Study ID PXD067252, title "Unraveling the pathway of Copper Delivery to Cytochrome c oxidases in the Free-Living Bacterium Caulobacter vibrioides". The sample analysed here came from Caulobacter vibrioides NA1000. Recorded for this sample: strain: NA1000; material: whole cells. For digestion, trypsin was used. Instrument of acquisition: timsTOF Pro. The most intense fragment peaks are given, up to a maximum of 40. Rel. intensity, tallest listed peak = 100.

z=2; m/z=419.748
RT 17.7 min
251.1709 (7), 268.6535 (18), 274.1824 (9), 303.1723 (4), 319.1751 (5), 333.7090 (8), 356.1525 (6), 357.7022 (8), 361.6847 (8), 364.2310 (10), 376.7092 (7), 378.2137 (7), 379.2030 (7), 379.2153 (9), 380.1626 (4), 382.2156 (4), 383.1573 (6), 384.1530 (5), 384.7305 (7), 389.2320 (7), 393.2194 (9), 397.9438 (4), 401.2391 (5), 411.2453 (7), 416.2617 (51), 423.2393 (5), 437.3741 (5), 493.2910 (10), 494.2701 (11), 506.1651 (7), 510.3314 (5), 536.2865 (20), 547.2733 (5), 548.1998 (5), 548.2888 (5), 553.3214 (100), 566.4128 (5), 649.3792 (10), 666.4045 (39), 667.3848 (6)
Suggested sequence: ATLHLQR
Confidence: good
Other contenders: n/a
Elemental formula: C36H63N13O10
Theoretical neutral mass: 837.4821 Da
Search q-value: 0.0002
Source protein: CelR-family transcriptional regulator (CCNA_02367, A0A0H3CA99)
Residues: 202-208
Taxon: Caulobacter vibrioides
Matched peaks:
553.3214: y4
416.2617: y3
666.4045: y5
536.2865: y4-17
268.6535: y4-17^2
649.3792: y5-17
333.7090: y5^2
423.2393: b4
303.1723: y2